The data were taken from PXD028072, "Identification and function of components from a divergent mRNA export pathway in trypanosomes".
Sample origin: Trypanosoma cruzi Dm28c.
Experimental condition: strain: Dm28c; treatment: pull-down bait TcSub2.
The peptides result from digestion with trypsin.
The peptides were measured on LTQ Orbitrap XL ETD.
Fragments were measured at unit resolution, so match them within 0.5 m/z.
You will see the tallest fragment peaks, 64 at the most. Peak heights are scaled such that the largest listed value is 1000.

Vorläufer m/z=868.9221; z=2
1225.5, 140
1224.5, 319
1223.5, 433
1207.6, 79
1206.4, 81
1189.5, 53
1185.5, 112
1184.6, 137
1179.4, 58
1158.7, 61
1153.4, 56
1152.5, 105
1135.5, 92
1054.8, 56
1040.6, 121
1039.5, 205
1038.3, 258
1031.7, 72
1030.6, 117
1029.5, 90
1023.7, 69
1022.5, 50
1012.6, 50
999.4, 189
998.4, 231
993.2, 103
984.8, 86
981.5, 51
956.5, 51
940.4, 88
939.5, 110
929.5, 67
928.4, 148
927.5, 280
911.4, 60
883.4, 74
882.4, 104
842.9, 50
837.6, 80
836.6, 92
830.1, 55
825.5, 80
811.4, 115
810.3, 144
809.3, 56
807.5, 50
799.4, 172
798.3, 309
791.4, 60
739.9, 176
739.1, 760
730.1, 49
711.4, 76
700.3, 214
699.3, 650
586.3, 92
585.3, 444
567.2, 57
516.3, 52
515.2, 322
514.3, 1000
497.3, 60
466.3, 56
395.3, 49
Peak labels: {"514.3": "y4", "585.3": "y5 +A", "699.3": "y6 +N", "798.3": "y7 +V", "927.5": "y8 +E", "998.4": "y9 +A", "1184.6": "y10 +W", "810.3": "b6", "939.5": "b7 +E", "1038.3": "b8 +V", "1152.5": "b9 +N", "1223.5": "b10 +A", "497.3": "y4-NH3", "567.2": "y5-H2O", "1135.5": "b9-NH3", "1206.4": "b10-NH3", "711.4": "a5", "911.4": "a7", "515.2": "y4 isotope", "586.3": "y5 isotope", "700.3": "y6 isotope", "799.4": "y7 isotope", "928.4": "y8 isotope", "1039.5": "b8 isotope", "1153.4": "b9 isotope", "1185.5": "y10 isotope", "1224.5": "b10 isotope"}
Interpretation: LYFEWAEVNAPNQR
Estimated confidence: 99%
PTMs: none; Error: -1.2 ppm; Share of listed intensity explained: 63%; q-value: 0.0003